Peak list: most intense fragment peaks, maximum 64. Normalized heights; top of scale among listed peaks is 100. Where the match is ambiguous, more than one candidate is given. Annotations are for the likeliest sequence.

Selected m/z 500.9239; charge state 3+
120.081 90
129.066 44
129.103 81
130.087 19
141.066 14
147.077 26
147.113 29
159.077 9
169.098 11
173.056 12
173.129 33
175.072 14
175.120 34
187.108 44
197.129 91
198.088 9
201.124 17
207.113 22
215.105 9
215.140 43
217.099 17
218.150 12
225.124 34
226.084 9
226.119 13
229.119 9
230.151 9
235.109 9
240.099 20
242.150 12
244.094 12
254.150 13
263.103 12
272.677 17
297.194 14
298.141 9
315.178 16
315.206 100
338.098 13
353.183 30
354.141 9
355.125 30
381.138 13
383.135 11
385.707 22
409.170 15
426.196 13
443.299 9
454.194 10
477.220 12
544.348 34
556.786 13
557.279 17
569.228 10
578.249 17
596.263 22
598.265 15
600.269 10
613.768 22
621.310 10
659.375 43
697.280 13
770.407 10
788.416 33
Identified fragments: y1+ +K at 147.113, y2+ +A at 218.150, y3+ +P at 315.206, y4+ +K at 443.299, y5+ +T at 544.348, y5++ at 272.677, y6+ +D at 659.375, y7+ +E at 788.416, y1-H2O+ at 129.103, y1-NH3+ at 130.087, y2-NH3+ at 201.124, y3-H2O+ at 297.194, y7-H2O+ at 770.407, y7-H2O++ at 385.707, y10-H2O++ at 556.786, y10-NH3++ at 557.279, y11-NH3++ at 621.310, b2-H2O+ at 225.124, b3-H2O+ at 353.183, b5-H2O+ at 596.263, a2+ at 215.140
ID: ELQQDVEDTKPAK (confidence 99%)
Mods: none; Formula: C63H105N17O25; Precursor error: +2.1 ppm; Intensity explained: 42%; Backbone bonds with an ion: 7 of 12; Protein: GRAM domain-containing protein 2B (GRAMD2B, Q96HH9); Protein positions: 3-15; Precursor neutral mass: 1499.750 Da; Stretches of unproven order: E1-V6

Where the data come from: The sample material stems from Homo sapiens. The spectra were recorded with HCD fragmentation.